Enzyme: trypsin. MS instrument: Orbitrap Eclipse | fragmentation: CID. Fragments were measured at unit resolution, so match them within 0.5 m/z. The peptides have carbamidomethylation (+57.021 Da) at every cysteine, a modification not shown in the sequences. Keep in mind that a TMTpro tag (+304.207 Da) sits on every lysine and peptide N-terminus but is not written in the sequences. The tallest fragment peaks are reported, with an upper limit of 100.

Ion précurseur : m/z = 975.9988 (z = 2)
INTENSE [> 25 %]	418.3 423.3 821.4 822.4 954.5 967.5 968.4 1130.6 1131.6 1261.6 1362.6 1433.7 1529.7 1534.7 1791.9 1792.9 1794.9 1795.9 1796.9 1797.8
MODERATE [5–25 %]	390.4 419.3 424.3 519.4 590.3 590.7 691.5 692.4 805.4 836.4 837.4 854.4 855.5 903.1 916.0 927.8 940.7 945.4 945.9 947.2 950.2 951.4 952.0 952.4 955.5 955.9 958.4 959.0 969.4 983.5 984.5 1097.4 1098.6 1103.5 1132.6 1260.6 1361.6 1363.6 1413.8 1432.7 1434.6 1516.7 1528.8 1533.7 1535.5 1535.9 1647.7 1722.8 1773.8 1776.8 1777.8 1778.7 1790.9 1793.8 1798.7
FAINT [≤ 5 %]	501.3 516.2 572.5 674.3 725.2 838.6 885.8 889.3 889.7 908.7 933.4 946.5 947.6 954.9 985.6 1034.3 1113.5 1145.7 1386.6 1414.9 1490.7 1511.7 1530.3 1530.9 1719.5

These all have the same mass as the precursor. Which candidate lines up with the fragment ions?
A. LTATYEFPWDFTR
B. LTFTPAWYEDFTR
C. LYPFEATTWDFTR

Choice A, LTATYEFPWDFTR.

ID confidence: confident
Labelled peaks: 1130.6: b7 | 423.3: y3 | 821.4: y6 | 418.3: b1 | 1528.8: b10 | 1533.7: y12 | 519.4: b2 | 983.5: b6 | 854.4: b5 | 691.5: b4 | 1260.6: y9 | 855.5: b5 M+1 | 1097.4: y8 | 951.4: y7-NH3 | 590.3: b3 | 1432.7: y11 | 424.3: y3 M+1 | 1361.6: y10 | 837.4: b5-NH3 | 836.4: b5-H2O | 390.4: a1 | 692.4: b4 M+1 | 1516.7: y12-NH3 | 419.3: b1 M+1 | 1413.8: b9 | 1776.8: b12 | 501.3: b2-H2O | 1414.9: b9 M+1 | 572.5: b3-H2O | 838.6: b5-NH3 M+1